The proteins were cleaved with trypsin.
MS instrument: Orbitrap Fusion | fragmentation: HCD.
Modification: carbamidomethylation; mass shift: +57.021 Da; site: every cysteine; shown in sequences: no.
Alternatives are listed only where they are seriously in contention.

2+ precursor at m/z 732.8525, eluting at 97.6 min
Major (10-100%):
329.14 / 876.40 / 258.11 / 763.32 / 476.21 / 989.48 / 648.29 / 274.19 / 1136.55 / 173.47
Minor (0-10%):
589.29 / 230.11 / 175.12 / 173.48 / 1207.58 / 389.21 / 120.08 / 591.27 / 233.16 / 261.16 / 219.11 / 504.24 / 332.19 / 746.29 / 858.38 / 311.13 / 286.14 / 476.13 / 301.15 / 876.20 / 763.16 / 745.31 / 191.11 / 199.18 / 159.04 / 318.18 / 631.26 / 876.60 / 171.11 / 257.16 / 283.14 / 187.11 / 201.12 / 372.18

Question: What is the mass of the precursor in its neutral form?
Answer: Multiplying (m/z − 1.00728) by 2 gives a neutral mass of 1463.690 Da.

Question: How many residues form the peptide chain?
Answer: It has 13 residues.

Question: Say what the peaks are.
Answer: 175.12 y1; 274.19 y2; 389.21 y3; 504.24 y4; 591.27 y5; 648.29 y6; 763.32 y7; 876.40 y8; 989.48 y9; 1136.55 y10; 1207.58 y11; 159.04 b1; 258.11 b2; 329.14 b3; 476.21 b4; 589.29 b5; 257.16 y2-NH3; 372.18 y3-NH3; 631.26 y6-NH3; 745.31 y7-H2O; 746.29 y7-NH3; 858.38 y8-H2O; 311.13 b3-H2O; 230.11 a2; 301.15 a3; 171.11 internal-VA; 191.11 internal-AF-CO; 219.11 internal-AF; 233.16 internal-FL-CO; 261.16 internal-FL; 286.14 internal-IDG; 318.18 internal-VAF; 332.19 internal-AFL; 120.08 imm F

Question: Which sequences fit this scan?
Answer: [Carbamyl]-DVAFLIDGSDDVR
Match confidence: 90%
Close rivals: none

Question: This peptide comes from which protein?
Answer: Collagen alpha-3(VI) chain-like protein (ROHU_018803, A0A498NB91), residues 639 to 651.

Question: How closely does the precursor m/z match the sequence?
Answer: From the calculated m/z, 732.8519, an error of +0.8 ppm follows.